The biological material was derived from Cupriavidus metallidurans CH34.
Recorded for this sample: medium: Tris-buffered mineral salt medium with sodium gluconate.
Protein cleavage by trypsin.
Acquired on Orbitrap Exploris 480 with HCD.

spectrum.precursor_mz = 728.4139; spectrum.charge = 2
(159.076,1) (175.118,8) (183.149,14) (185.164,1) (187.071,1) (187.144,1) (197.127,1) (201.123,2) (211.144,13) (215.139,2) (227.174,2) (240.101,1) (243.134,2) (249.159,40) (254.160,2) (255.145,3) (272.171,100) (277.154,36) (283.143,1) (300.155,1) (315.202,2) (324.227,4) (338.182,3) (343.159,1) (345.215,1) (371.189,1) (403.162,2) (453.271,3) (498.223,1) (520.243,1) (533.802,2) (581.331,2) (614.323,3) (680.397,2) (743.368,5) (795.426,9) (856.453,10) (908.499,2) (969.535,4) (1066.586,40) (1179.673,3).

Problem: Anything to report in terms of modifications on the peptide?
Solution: Negative.

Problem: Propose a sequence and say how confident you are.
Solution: {"LYIPILEQVDPR": "near certain"}

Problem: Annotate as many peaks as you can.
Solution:
- y1, 175.12
- int(IP-CO), 183.15
- int(IP), 211.14
- int(LE-CO), 215.14
- int(IL), 227.17
- int(LE), 243.13
- a2, 249.16
- y2-H2O, 254.16
- y2-NH3, 255.15
- y2, 272.17
- b2, 277.15
- int(IPI), 324.23
- int(QVD), 343.16
- int(PILE), 453.27
- y9++, 533.80
- y10-H2O++, 581.33
- y5, 614.32
- int(PILEQV), 680.40
- y6, 743.37
- y7, 856.45
- y8, 969.54
- y9, 1066.59
- y10, 1179.67